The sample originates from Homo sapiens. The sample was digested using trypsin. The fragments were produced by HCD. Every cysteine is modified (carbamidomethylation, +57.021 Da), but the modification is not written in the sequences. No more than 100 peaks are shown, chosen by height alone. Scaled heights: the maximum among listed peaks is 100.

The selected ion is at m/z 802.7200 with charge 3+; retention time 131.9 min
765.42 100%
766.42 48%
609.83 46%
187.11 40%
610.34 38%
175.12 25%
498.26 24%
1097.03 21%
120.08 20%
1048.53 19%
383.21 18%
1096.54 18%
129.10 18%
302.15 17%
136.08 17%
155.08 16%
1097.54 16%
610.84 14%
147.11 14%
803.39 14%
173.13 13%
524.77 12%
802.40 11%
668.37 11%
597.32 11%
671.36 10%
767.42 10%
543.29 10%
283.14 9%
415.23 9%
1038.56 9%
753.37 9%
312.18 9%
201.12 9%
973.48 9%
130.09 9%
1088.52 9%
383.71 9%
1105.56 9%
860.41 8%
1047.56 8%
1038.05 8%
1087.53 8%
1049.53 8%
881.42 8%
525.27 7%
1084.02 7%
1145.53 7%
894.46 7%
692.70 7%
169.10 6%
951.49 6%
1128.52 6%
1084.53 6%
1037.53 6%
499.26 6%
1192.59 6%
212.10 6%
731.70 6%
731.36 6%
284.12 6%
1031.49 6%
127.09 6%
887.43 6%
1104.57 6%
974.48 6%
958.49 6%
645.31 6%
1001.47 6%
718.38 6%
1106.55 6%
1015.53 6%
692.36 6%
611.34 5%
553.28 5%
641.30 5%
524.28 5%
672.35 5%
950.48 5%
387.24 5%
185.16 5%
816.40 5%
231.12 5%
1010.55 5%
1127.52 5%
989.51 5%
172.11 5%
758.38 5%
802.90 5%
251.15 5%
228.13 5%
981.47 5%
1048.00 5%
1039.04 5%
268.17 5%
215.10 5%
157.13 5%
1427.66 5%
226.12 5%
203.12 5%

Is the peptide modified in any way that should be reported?
Modified: yes (deamidation on Q16).

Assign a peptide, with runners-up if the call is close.
DVPGFLQQSQNSGPGQ[Deamidated]PAVWHR
Probability correct: 99%
Alternative assignments: nothing close

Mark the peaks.
immonium F = 120.08; internal PG-CO = 127.09; internal PG = 155.08; internal PA = 169.10; y1 = 175.12; a2 = 187.11; internal GPG = 212.10; b2 = 215.10; internal PAV = 268.17; internal PGQ[Deamidated] = 284.12; internal PGF = 302.15; y2 = 312.18; y6 2+ = 383.21; y6 2+ iso1 = 383.71; internal PGFL = 415.23; y3 = 498.26; y3 iso1 = 499.26; y9 2+ = 524.77; y9 2+ iso1 = 525.27; internal PGFLQ = 543.29; y10 2+ = 553.28; y4 = 597.32; y12-NH3 2+ = 645.31; y5 = 668.37; internal PGFLQQ = 671.36; y6 = 765.42; y6 iso1 = 766.42; y6 iso2 = 767.42; y15-H2O 2+ = 816.40; y7 = 894.46; y8 = 951.49; y9-NH3 = 1031.49; y19 2+ = 1048.00; y9 = 1048.53; y9 iso1 = 1049.53; y20-H2O 2+ = 1087.53; y10-NH3 = 1088.52; y20 2+ = 1096.54; y20 2+ iso1 = 1097.03; y20 2+ iso2 = 1097.54; y10 = 1105.56; y11 = 1192.59

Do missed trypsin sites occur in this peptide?
Missed sites: 0.

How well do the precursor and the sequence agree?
-5.4 ppm, based on a calculated m/z of 802.7244.